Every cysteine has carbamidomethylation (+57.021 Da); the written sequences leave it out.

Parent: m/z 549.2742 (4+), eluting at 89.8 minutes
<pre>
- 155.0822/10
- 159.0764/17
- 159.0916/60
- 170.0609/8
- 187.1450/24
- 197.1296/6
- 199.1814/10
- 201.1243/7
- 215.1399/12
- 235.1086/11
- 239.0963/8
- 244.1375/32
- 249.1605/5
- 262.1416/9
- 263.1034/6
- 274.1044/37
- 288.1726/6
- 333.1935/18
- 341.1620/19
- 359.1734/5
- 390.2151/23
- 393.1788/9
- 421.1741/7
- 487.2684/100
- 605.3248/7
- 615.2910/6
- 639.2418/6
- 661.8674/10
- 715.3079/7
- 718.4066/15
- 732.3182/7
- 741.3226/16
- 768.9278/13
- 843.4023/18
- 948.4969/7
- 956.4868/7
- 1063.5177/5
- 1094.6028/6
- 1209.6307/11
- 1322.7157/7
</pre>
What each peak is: {"y4": 487.2684, "Imm-W": 159.0916, "b3": 274.1044, "y4^2": 244.1375, "y3": 390.2151, "int PGW": 341.1620, "y2": 333.1935, "b2": 159.0764, "b12^2": 741.3226, "int DF-CO": 235.1086, "int PG": 155.0822, "a4": 393.1788, "b12-H2O^2": 732.3182, "b4": 421.1741, "b5": 639.2418, "int DF": 263.1034}
Peptide candidates:
* SADFW[+31.9898]KHGEYLDLLPGWK (low, 40%)
Measured neutral mass: 2193.068 Da

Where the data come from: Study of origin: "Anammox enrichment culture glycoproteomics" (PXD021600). Species listed for the study: Candidatus Kuenenia stuttgartensis and Candidatus Brocadia sapporoensis. Experimental condition: material: enrichment culture biomass. Digested with trypsin. The spectra come from Q Exactive, and fragmentation was by HCD.